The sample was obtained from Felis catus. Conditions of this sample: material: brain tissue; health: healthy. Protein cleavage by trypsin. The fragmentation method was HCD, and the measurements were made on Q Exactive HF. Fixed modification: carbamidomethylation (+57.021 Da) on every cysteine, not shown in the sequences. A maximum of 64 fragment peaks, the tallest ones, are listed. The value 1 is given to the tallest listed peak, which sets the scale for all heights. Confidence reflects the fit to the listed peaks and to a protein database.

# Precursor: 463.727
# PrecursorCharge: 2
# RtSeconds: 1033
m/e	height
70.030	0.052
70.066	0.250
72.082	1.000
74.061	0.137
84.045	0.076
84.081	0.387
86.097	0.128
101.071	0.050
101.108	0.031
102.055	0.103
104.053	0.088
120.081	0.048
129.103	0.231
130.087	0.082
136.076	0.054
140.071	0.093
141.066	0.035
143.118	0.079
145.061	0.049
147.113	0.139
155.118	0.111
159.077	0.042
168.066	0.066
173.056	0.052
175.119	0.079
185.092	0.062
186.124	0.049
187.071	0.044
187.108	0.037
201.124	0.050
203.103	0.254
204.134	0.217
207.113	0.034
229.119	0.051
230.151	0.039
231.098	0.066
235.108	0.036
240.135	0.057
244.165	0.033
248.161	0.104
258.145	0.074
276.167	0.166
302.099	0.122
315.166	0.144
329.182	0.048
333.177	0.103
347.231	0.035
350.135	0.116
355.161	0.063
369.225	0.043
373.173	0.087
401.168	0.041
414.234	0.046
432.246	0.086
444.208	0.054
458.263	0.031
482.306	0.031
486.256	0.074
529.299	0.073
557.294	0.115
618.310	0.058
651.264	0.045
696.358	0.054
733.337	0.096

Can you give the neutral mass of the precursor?
925.439 Da, which is the difference m/z − 1.00728 multiplied by 2.

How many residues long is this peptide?
The peptide is 8 residues long.

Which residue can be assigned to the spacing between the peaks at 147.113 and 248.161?
The gap is 101.048, which matches threonine (T), residue mass 101.048.

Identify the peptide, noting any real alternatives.
TESFDVTK, almost certain

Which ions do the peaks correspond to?
y1 at 147.113 | y2 at 248.161 | y3 at 347.231 | y6 at 696.358 | b2 at 231.098 | y1-H2O at 129.103 | y1-NH3 at 130.087 | y2-H2O at 230.151 | a1 at 74.061 | a2 at 203.103 | int SFD at 350.135 | imm V at 72.082 | imm E-H2O at 84.045 | imm K-NH3 at 84.081 | imm K at 101.108 | imm E at 102.055 | imm F at 120.081